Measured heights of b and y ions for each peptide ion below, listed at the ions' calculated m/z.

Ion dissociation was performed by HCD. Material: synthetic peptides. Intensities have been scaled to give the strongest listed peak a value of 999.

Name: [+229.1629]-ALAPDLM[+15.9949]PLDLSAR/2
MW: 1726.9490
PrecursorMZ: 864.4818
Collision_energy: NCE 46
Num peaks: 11
175.119 360 y1
246.156 80 y2
301.207 999 b1
333.188 70 y3
414.291 649 b2
446.272 629 y4
485.328 380 b3
561.299 40 y5
697.408 280 b5
771.436 80 y7
810.492 60 b6

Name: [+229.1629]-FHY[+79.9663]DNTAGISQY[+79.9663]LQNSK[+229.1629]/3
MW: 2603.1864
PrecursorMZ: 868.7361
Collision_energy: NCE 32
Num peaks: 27
376.276 609 y1
377.239 60 b1
436.681 60 b4^2
463.308 509 y2
493.702 200 b5^2
514.298 110 b2
544.226 330 b6^2
577.351 819 y3
579.745 170 b7^2
595.294 50 y7^2
608.255 999 b8^2
638.810 40 y8^2
664.797 130 b9^2
705.409 669 y4
708.313 90 b10^2
772.343 50 b11^2
818.493 490 y5
872.354 160 b4
893.857 170 b12^2
950.399 50 b13^2
986.397 150 b5
1061.523 260 y6
1087.445 70 b6
1158.482 150 b7
1215.503 200 b8
1276.614 210 y8
1328.587 300 b9

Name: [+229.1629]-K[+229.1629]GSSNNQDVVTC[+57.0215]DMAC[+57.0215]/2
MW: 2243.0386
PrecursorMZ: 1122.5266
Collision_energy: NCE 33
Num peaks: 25
179.048 100 y1
250.086 100 y2
381.126 40 y3
496.153 20 y4
587.428 90 b1
644.450 20 b2
645.346 999 b8^2
656.184 40 y5
694.880 629 b9^2
731.482 20 b3
744.415 539 b10^2
757.231 50 y6
794.938 150 b11^2
818.514 20 b4
856.300 20 y7
874.954 50 b12^2
932.467 779 b13^2
997.987 140 b14^2
1033.506 110 b15^2
1046.599 50 b6
1174.658 50 b7
1289.685 210 b8
1388.753 110 b9
1487.822 90 b10
1588.870 10 b11

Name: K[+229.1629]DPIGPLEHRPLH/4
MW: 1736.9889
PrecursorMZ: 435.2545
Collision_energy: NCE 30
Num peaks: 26
156.077 440 y1
269.161 30 y2
285.676 110 b3^2
330.190 60 y5^2
333.523 30 y8^3
342.218 120 b4^2
352.530 30 y9^3
366.214 80 y3
370.729 20 b5^2
394.712 40 y6^2
406.234 20 b9^3
422.575 90 y11^3
451.254 70 y7^2
458.268 30 b10^3
473.292 999 b2
499.780 240 y8^2
522.315 130 y4
528.291 839 y9^2
570.345 220 b3
584.833 140 y10^2
633.359 80 y11^2
659.374 250 y5
788.416 170 y6
901.500 140 y7
998.553 20 y8
1055.574 30 y9

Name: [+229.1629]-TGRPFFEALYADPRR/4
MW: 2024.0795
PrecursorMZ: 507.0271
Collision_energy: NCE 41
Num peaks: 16
166.114 10 y2^2
175.119 240 y1
214.640 999 y3^2
272.674 20 b3^2
331.218 20 b1
394.734 10 b5^2
428.273 30 y3
468.269 10 b6^2
532.790 120 b7^2
568.309 120 b8^2
624.851 90 b9^2
706.382 40 b10^2
741.901 20 b11^2
799.414 70 b12^2
1064.573 10 b7
1135.610 10 b8

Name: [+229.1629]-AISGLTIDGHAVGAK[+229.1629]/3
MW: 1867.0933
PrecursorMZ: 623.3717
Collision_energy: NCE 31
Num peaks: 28
301.207 30 b1
376.276 170 y1
406.253 160 y6^2
414.291 40 b2
434.764 150 y7^2
447.313 150 y2
492.277 60 y8^2
501.323 20 b3
504.334 829 y3
558.345 50 b4
597.838 959 b10^2
603.403 829 y4
633.356 999 b11^2
671.429 110 b5
674.440 599 y5
682.890 380 b12^2
684.396 20 y12^2
711.401 100 b13^2
727.912 40 y13^2
746.920 40 b14^2
772.477 190 b6
784.454 20 y14^2
811.499 40 y6
868.520 40 y7
885.561 70 b7
983.547 60 y8
1000.588 240 b8
1057.609 400 b9

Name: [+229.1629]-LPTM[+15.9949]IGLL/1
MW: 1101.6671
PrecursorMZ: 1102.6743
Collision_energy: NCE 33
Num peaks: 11
302.207 10 y3
343.254 999 b1
415.292 20 y4
440.307 60 b2
541.355 170 b3
562.327 20 y5
688.390 180 b4
760.427 120 y7
801.474 90 b5
858.496 70 b6
971.580 70 b7

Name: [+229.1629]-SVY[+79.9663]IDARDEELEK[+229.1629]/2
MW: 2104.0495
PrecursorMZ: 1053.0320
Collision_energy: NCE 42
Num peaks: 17
317.202 939 b1
376.276 999 y1
416.271 739 b2
505.318 390 y2
574.311 60 y7^2
609.830 390 y8^2
618.402 250 y3
659.300 360 b3
747.445 200 y4
772.384 100 b4
865.398 60 b12^2
876.488 190 y5
887.411 420 b5
958.448 110 b6
991.515 220 y6
1218.653 509 y8
1229.577 100 b8

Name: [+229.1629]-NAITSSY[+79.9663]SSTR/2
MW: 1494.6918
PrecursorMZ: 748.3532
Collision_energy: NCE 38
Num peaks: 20
175.119 809 y1
276.167 260 y2
344.213 899 b1
363.199 120 y3
415.250 999 b2
450.231 100 y4
528.334 789 b3
629.382 380 b4
693.260 50 y5
716.414 250 b5
780.292 120 y6
803.446 200 b6
867.324 270 y7
968.372 569 y8
1046.476 80 b7
1081.456 280 y9
1133.508 80 b8
1152.493 360 y10
1220.540 40 b9
1321.587 160 b10

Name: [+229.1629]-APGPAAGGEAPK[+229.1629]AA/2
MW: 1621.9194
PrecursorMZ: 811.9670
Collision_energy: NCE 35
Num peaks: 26
301.207 999 b1
398.260 48 b2
455.282 120 b3
518.350 36 y3
552.334 12 b4
584.830 156 y11^2
613.341 48 y12^2
615.403 795 y4
623.371 72 b5
661.867 578 y13^2
686.440 325 y5
694.409 72 b6
731.925 169 b12^2
751.430 36 b7
767.443 96 b13^2
808.451 24 b8
815.482 60 y6
872.504 120 y7
929.525 349 y8
937.494 120 b9
1000.562 169 y9
1008.531 120 b10
1071.600 36 y10
1168.652 108 y11
1225.674 48 y12
1322.727 397 y13